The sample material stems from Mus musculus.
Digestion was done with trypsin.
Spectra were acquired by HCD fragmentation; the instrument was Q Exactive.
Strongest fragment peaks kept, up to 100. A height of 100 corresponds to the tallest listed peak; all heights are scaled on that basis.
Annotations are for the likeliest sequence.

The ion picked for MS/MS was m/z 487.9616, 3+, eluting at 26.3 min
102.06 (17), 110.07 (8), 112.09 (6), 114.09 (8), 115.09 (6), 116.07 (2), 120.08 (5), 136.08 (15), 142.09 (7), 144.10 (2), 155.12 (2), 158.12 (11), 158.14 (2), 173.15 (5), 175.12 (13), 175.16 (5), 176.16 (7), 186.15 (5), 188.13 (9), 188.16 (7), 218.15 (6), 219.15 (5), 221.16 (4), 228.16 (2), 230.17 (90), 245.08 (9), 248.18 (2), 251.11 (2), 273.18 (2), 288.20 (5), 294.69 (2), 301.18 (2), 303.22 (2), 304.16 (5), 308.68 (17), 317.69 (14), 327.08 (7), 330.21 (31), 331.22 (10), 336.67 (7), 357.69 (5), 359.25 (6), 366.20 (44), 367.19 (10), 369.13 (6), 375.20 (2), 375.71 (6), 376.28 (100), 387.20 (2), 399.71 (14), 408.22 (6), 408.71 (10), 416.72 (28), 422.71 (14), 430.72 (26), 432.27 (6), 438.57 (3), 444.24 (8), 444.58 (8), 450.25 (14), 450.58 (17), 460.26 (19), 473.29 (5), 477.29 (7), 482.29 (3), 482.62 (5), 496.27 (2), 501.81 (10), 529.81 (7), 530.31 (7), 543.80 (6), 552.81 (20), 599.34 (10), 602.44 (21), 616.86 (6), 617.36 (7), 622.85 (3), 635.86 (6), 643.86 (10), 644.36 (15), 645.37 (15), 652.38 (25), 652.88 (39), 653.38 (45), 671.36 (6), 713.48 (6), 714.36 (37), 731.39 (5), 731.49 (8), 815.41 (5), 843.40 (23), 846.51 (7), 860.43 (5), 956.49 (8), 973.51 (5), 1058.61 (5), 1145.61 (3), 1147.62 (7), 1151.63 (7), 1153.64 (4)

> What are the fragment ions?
{"Imm-E": 102.06, "Imm-R-NH3": 112.09, "intact tag": 230.17, "a1": 303.22, "b3(2+)": 308.68, "b1": 331.22, "b4-NH3(2+)": 357.69, "y1-NH3": 359.25, "b4(2+)": 366.20, "y1": 376.28, "b5(2+)": 430.72, "a2": 432.27, "b2": 460.26, "y6(2+)": 501.81, "b7(2+)": 543.80, "b3-NH3": 599.34, "y3": 602.44, "y4-H2O": 713.48, "b4-NH3": 714.36, "b4": 731.39, "y4": 731.49, "b5-NH3": 843.40, "y5": 846.51, "b5": 860.43, "b6-NH3": 956.49, "b6": 973.51}

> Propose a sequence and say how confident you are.
(+229.16)-TERDELLK(+229.16) 0.99

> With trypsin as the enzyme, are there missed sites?
Cleavage did not occur after R3; the total is 1.

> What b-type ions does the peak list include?
b1, b2, b3, b4, b5, b6 and b7.

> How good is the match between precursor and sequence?
Expected m/z 487.9608; deviation +1.7 ppm.

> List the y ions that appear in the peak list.
y1, y3, y4, y5 and y6.